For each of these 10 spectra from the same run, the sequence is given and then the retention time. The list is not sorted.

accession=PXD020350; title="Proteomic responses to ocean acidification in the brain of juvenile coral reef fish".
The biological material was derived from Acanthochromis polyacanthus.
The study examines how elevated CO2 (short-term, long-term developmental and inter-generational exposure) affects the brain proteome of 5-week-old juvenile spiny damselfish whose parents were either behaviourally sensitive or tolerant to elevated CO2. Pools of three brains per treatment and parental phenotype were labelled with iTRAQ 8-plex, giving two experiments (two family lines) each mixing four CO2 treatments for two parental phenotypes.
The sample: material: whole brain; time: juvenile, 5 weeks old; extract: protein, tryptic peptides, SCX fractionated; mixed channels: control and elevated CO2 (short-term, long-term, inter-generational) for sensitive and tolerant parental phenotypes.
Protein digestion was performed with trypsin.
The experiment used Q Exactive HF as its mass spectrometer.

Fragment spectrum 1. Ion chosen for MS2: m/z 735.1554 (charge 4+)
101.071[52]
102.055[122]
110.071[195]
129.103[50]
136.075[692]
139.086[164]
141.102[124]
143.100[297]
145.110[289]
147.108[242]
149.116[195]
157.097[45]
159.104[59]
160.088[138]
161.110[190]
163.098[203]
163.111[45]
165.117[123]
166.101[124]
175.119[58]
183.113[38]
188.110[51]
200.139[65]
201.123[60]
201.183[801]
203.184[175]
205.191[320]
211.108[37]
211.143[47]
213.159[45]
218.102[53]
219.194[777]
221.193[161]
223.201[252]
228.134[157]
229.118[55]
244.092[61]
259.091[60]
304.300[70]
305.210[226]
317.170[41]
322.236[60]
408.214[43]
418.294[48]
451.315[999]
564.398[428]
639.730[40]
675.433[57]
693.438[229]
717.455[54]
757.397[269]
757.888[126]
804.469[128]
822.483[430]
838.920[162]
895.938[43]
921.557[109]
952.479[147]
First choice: [iTRAQ8plex]-SK[iTRAQ8plex]EDAMNEYINLVEELK[iTRAQ8plex] (0.99)
Peak identities: 102.06 imm. E; 136.08 imm. Y; 305.21 whole tag; 451.32 y1; 564.40 y2; 675.43 y3-H2O; 693.44 y3; 757.40 b8(2+); 804.47 y4-H2O; 822.48 y4; 838.92 b9(2+); 921.56 y5; 952.48 b11(2+)
Eluted at 37.4 min

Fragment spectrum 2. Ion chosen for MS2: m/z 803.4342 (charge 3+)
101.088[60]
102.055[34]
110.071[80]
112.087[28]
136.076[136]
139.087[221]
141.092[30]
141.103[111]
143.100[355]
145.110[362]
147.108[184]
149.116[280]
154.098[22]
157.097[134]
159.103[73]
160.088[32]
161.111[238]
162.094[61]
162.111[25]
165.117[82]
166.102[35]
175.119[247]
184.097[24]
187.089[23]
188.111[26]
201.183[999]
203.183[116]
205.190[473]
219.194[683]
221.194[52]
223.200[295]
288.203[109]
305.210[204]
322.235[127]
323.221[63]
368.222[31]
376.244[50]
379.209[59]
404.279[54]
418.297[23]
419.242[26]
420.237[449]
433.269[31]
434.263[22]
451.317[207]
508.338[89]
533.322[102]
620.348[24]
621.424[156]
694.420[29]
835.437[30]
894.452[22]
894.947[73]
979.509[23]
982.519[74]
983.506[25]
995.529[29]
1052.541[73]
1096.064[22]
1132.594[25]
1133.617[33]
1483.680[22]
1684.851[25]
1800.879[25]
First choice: [iTRAQ8plex]-DLSSQFYLREEDLGK[iTRAQ8plex] (0.99)
Peak identities: 102.06 imm. E; 112.09 imm. R-NH3; 136.08 imm. Y; 305.21 whole tag; 420.24 b1; 451.32 y1; 508.34 y2; 533.32 b2; 620.35 b3; 621.42 y3; 835.44 b5; 894.45 b12(2+); 979.51 b14(2+); 982.52 b6; 1133.62 y7-NH3
Eluted at 26.6 min

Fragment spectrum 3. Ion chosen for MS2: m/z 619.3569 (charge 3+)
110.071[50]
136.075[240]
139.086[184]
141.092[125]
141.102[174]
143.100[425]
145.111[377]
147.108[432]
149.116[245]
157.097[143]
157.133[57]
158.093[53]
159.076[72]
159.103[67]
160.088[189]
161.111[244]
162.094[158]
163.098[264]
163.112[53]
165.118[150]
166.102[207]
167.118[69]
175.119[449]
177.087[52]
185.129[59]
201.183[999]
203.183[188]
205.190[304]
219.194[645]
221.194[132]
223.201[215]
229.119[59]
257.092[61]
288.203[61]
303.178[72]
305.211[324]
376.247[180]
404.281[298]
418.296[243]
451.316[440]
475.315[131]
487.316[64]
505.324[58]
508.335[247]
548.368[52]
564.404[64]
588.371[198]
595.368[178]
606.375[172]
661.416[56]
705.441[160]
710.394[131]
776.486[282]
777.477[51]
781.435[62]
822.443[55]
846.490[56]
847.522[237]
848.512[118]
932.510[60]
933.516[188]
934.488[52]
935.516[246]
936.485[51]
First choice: [iTRAQ8plex]-VTTVAAIDADSGK[iTRAQ8plex] (0.99)
Peak identities: 305.21 whole tag; 404.28 b1; 451.32 y1; 487.32 b2-H2O; 505.32 b2; 508.34 y2; 588.37 b3-H2O; 595.37 y3; 606.38 b3; 705.44 b4; 710.39 y4; 776.49 b5; 781.44 y5; 847.52 b6
Eluted at 22.8 min

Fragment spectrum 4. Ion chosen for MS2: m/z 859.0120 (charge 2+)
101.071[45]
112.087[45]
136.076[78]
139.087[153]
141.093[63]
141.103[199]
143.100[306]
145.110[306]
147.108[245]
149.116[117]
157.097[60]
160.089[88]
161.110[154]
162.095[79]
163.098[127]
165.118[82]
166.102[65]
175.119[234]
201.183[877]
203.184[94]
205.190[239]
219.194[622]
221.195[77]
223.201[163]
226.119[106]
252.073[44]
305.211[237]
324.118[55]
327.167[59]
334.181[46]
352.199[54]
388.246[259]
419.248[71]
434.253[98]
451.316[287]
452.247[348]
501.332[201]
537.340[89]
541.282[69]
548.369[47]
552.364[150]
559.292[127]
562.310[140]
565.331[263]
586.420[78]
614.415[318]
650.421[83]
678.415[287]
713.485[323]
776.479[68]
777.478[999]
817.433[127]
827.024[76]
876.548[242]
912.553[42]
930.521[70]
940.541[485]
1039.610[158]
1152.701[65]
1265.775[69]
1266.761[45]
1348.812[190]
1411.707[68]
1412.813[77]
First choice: [iTRAQ8plex]-M[Oxidation]LIVYPQTK[iTRAQ8plex] (0.99)
Peak identities: 101.07 imm. Q; 136.08 imm. Y; 305.21 whole tag; 327.17 PQT internal; 451.32 y1; 452.25 b1; 501.33 b2-CH4SO; 537.34 a2; 552.36 y2; 565.33 b2; 614.42 b3-CH4SO; 650.42 a3; 678.42 b3; 713.49 b4-CH4SO; 777.48 b4; 876.55 b5-CH4SO; 912.55 a5; 940.54 b5; 1039.61 y6; 1152.70 y7; 1265.78 y8
Eluted at 23.0 min

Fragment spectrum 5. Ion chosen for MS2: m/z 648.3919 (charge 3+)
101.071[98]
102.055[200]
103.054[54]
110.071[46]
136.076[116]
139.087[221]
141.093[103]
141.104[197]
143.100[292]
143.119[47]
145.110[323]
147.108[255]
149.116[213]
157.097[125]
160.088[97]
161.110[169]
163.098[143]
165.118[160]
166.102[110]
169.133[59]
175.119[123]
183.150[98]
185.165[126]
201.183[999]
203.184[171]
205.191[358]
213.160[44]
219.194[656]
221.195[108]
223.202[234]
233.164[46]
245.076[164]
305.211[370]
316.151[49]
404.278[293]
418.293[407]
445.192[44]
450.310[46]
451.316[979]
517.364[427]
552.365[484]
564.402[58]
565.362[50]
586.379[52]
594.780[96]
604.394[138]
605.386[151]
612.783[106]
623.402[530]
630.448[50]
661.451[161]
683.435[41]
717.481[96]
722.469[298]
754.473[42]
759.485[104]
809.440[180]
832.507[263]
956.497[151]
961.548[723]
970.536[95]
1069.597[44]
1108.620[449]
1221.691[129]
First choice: [iTRAQ8plex]-LVSLDEFLVATK[iTRAQ8plex] (0.99)
Peak identities: 102.06 imm. E; 305.21 whole tag; 316.15 SLD internal; 418.29 b1; 445.19 SLDE internal; 451.32 y1; 517.36 b2; 552.37 y2; 586.38 b3-H2O; 604.39 b3; 605.39 y3-H2O; 623.40 y3; 717.48 b4; 722.47 y4; 832.51 b5; 961.55 b6; 1108.62 b7; 1221.69 b8
Eluted at 40.7 min

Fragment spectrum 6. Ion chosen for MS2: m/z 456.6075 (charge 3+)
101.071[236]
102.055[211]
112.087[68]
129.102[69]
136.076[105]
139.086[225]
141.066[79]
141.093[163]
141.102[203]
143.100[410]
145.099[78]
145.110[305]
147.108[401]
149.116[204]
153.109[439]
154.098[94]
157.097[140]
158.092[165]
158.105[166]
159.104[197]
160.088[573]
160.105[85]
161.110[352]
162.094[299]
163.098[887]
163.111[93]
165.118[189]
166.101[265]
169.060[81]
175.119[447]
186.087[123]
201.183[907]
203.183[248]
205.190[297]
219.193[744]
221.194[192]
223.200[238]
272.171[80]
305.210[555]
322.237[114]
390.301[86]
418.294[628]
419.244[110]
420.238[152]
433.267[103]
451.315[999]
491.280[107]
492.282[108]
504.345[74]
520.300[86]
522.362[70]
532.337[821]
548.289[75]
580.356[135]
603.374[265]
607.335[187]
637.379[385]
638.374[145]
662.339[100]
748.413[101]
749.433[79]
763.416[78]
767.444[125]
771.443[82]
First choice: [iTRAQ8plex]-LNAQGEK[iTRAQ8plex] (0.99)
Peak identities: 101.07 imm. Q; 102.06 imm. E; 305.21 whole tag; 390.30 a1; 418.29 b1; 451.32 y1; 504.35 a2; 532.34 b2; 580.36 y2; 603.37 b3; 637.38 y3; 748.41 y4-NH3
Eluted at 12.0 min

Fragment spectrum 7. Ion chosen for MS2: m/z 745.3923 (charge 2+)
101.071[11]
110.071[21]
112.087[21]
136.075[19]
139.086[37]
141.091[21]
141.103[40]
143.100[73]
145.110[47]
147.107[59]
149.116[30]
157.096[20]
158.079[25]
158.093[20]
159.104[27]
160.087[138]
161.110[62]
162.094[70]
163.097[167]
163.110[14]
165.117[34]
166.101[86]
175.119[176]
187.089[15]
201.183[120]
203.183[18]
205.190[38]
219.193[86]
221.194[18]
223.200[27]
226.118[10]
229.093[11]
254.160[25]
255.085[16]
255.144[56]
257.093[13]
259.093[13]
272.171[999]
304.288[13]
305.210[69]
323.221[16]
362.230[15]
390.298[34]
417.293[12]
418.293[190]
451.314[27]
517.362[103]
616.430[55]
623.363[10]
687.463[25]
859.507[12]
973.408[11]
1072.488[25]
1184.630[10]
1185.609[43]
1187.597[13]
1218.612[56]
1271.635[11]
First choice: [iTRAQ8plex]-IVVAGDDEDPR (0.99)
Peak identities: 112.09 imm. R-NH3; 158.09 y1-NH3; 175.12 y1; 254.16 y2-H2O; 255.14 y2-NH3; 272.17 y2; 305.21 whole tag; 390.30 a1; 418.29 b1; 517.36 b2; 616.43 b3; 687.46 b4; 859.51 b6; 973.41 y9; 1072.49 y10; 1218.61 b9
Eluted at 19.3 min

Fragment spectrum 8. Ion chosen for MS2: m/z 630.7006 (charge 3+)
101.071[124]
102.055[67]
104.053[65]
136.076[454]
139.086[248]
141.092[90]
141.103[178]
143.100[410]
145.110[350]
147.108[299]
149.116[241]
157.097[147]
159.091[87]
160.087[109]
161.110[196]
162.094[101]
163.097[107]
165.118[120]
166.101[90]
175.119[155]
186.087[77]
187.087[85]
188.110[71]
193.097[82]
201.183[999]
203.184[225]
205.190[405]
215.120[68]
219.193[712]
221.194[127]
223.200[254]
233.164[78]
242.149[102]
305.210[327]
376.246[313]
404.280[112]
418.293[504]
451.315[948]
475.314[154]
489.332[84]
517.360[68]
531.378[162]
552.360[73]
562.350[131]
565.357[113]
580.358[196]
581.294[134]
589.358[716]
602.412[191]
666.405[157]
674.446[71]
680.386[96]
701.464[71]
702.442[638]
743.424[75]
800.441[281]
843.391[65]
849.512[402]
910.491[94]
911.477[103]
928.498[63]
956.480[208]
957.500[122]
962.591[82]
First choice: [iTRAQ8plex]-AVNLFLQGYEK[iTRAQ8plex] (0.99)
Peak identities: 101.07 imm. Q; 102.06 imm. E; 136.08 imm. Y; 305.21 whole tag; 376.25 b1; 451.32 y1; 475.31 b2; 562.35 y2-H2O; 580.36 y2; 589.36 b3; 674.45 a4; 702.44 b4; 743.42 y3; 800.44 y4; 849.51 b5; 910.49 y5-H2O; 911.48 y5-NH3; 928.50 y5; 962.59 b6
Eluted at 32.2 min

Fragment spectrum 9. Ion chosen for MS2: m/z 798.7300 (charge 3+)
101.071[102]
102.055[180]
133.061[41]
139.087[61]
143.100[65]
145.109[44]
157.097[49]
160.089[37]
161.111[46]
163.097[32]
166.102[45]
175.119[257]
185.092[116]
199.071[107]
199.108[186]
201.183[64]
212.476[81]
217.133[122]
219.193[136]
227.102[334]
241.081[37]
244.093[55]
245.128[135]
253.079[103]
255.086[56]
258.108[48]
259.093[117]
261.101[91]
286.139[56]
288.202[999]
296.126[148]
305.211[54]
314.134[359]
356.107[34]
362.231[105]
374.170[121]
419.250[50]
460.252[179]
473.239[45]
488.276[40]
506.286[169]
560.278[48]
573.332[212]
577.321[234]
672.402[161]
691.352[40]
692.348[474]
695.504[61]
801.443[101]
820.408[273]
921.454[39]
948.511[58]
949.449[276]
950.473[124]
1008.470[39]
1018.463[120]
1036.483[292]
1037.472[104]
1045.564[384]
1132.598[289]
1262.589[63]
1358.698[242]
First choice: [iTRAQ8plex]-GGSADQESPESPFEVLGDLR (0.99)
Peak identities: 101.07 imm. Q; 102.06 imm. E; 157.10 SP-CO internal; 175.12 y1; 185.09 SP internal; 199.11 PE-CO internal; 217.13 PF-CO internal; 227.10 PE internal; 244.09 DQ internal; 245.13 PF internal; 258.11 QE internal; 286.14 LGD internal; 288.20 y2; 296.13 ESP-H2O internal; 305.21 whole tag; 314.13 ESP internal; 362.23 b1; 374.17 PFE internal; 419.25 b2; 460.25 y4; 473.24 PFEV internal; 488.28 b3-H2O; 506.29 b3; 573.33 y5; 577.32 b4; 672.40 y6; 692.35 b5; 801.44 y7; 820.41 b6; 921.45 a7; 948.51 y8; 949.45 b7; 1008.47 y19-NH3(2+); 1018.46 b8-H2O; 1036.48 b8; 1045.56 y9; 1132.60 y10; 1262.59 b10; 1358.70 y12
Eluted at 35.9 min

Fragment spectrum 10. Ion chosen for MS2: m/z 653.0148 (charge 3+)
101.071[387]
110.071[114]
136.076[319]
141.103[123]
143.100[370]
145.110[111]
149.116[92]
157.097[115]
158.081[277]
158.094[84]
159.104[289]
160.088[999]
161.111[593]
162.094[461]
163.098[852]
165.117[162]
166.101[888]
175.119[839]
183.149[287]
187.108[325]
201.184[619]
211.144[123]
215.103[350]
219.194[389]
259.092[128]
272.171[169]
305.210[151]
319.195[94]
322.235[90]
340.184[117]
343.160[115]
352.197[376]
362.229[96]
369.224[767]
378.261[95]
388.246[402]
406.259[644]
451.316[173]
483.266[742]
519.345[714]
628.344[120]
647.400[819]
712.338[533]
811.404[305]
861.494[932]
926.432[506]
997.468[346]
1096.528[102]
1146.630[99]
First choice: [iTRAQ8plex]-TIQVDVADVNDNPPR (0.99)
Peak identities: 101.07 imm. Q; 158.09 y1-NH3; 175.12 y1; 187.11 VD-CO internal; 215.10 VD internal; 272.17 y2; 305.21 whole tag; 343.16 QVD internal; 352.20 y3-NH3; 369.22 y3; 378.26 a1; 406.26 b1; 483.27 y4; 519.35 b2; 647.40 b3; 712.34 y6; 811.40 y7; 861.49 b5; 926.43 y8; 997.47 y9; 1096.53 y10; 1146.63 b8
Eluted at 24.3 min